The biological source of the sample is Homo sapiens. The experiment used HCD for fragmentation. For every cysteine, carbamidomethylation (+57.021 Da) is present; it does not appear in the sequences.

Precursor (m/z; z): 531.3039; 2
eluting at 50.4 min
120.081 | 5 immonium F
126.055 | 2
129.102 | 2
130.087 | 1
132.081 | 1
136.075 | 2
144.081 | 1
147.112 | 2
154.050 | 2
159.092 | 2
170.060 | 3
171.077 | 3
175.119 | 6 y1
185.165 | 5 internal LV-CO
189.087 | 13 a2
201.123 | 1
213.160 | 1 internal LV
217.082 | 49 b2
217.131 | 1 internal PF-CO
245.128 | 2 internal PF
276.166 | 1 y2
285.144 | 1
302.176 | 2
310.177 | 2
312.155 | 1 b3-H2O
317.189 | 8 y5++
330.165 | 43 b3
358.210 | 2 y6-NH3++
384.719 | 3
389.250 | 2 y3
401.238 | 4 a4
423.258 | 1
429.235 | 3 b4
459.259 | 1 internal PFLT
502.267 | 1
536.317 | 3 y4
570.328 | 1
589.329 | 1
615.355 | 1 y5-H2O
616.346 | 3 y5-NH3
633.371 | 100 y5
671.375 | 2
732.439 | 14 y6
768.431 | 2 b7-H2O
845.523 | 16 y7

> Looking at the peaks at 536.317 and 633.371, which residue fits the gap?
That is a gap of 97.054, so it matches proline (P) (residue mass 97.053).

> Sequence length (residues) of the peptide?
The peptide has 9 residues.

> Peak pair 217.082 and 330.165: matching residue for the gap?
The observed gap, 113.083, agrees with the residue mass of leucine or isoleucine (L/I), 113.084.

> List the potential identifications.
SELVPFLTR (confidence 0.99)

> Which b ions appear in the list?
b2, b3 and b4.

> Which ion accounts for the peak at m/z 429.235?
It is b4 at m/z 429.235: the first 4 residues (SELV), charge 1+.

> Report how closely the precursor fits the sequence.
Error +1.5 ppm vs. calculated m/z 531.3031.

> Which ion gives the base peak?
The ion y5 gives the peak at m/z 633.371; it corresponds to the last 5 residues (PFLTR), charge 1+.